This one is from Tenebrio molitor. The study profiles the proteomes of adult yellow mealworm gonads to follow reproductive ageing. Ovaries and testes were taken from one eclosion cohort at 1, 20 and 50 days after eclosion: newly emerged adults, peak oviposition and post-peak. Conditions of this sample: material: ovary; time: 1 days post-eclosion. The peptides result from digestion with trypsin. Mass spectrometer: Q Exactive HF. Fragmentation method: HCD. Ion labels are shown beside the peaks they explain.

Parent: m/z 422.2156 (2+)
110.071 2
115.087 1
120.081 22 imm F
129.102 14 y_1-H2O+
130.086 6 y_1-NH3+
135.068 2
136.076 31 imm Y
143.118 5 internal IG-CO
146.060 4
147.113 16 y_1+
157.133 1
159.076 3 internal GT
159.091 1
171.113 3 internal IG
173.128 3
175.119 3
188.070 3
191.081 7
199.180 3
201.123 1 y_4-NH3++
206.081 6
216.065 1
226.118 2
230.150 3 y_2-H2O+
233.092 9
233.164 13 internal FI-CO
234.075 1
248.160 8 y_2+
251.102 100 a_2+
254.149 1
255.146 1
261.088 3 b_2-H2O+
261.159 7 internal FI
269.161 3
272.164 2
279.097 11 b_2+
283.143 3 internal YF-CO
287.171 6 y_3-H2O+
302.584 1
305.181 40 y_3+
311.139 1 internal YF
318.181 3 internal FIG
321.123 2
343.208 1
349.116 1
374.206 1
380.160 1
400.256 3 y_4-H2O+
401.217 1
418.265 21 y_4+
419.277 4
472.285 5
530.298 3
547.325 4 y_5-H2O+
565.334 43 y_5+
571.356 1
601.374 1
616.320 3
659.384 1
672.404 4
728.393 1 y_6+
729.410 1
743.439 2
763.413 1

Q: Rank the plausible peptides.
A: DYFIGTK (99%)